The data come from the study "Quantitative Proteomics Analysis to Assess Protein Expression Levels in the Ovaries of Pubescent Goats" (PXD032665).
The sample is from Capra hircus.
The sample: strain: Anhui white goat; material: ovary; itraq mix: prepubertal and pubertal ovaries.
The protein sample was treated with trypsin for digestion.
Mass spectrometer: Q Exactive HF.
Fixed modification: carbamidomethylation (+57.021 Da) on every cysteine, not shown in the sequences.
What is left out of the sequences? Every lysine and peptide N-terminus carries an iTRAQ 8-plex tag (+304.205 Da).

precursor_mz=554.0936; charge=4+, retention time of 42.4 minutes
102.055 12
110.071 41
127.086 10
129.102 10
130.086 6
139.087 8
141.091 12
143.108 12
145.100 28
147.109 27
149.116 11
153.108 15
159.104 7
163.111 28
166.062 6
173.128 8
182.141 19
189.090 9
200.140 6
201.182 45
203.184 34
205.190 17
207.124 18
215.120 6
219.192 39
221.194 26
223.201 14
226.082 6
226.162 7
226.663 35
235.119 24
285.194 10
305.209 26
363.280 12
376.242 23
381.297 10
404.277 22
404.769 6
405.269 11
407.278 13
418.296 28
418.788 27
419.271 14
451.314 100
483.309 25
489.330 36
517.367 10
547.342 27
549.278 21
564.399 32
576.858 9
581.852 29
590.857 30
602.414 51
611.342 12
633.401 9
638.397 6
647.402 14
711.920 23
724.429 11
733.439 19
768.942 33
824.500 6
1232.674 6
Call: VKEQSLENLIK (0.99)
Modifications: only the fixed ones | Formula: C78[13C]21H173N24[15N]3O28 | Calculated mass: 2212.3559 Da | Error: -4.8 ppm | Bond coverage: 10 of 10 | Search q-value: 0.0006 | Observed mass: 2212.345 Da
Fragment annotation: Imm-E = 102.055; y1++ = 226.162; whole tag = 305.209; b1+ = 404.277; b2++ = 418.788; y1+ = 451.314; b3++ = 483.309; b4++ = 547.342; y2+ = 564.399; b5-H2O++ = 581.852; b5++ = 590.857; b6-H2O++ = 638.397; b6++ = 647.402; b7++ = 711.920; b8++ = 768.942